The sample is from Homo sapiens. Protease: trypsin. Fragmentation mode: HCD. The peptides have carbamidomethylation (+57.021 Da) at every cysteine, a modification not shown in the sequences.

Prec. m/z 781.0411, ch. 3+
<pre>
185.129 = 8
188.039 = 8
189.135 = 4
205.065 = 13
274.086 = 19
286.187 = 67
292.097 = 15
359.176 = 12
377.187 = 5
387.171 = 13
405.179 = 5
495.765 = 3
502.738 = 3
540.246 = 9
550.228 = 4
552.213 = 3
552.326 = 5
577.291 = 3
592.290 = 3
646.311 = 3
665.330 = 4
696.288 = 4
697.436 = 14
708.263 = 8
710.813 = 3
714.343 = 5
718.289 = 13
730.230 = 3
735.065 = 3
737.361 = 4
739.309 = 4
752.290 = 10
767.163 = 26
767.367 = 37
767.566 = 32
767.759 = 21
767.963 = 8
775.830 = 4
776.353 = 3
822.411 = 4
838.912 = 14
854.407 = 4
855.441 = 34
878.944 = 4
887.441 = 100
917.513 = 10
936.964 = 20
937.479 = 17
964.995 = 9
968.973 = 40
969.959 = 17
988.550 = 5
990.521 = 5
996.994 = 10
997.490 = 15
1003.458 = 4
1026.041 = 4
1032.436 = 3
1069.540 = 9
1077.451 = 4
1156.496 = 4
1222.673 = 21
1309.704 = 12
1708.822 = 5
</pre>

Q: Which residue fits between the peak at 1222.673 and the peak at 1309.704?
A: A gap of 87.031 fits serine (S), residue mass 87.032.

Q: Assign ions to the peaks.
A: y1+ 189.135; b2+ 205.065; b3-H2O+ 274.086; b3+ 292.097; a4+ 377.187; b4-H2O+ 387.171; b4+ 405.179; b5-H2O+ 550.228; int PGYM[+15.9949]S 552.213; y7+ 697.436; y16++ 838.912; y17-CH4SO++ 855.441; y17++ 887.441; y9+ 917.513; y18++ 968.973; y10+ 988.550; y12+ 1222.673; y13+ 1309.704

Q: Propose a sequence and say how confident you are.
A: GM[+15.9949]SIYPGYM[+15.9949]SPHAGYPAGGLLR[+14.0157]
Estimated probability: 0.99

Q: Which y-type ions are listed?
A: y1, y7, y9, y10, y12, y13, y16, y17 and y18.